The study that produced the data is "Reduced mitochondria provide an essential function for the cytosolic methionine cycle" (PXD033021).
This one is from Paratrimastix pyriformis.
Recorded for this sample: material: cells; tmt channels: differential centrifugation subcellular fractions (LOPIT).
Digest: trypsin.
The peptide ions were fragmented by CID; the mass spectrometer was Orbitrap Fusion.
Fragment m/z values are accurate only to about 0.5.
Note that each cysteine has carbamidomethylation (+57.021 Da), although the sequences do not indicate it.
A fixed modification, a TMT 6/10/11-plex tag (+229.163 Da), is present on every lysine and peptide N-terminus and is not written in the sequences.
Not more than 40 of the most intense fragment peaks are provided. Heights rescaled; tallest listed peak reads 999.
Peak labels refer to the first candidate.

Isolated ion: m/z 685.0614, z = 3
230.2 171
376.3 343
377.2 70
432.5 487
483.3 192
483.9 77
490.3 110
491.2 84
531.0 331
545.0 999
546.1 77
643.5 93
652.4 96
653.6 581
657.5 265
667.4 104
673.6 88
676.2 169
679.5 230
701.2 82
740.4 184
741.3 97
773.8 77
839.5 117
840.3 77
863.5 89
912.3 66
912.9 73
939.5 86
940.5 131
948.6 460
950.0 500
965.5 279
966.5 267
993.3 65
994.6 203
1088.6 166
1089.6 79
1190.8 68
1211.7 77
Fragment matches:
376.3 y1
432.5 b3(2+)
483.3 y6(2+)
490.3 y2
545.0 b5(2+)
653.6 y3
657.5 b7(2+)
701.2 b8(2+)
740.4 y4
741.3 y4 13C
839.5 b10(2+) or y10(2+)
863.5 b3
965.5 y6
1088.6 b5
1089.6 b5 13C
1190.8 y8
Top hit: FKEPQPQSYNK - 0.99
Calculated monoisotopic mass: 2052.1613 Da
Cleavages seen: 6 of 10
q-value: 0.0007
Source protein: Protein kinase domain-containing protein (PAPYR_3633, A0ABQ8UM37)
Protein positions: 7-17
Precursor neutral mass: 2052.162 Da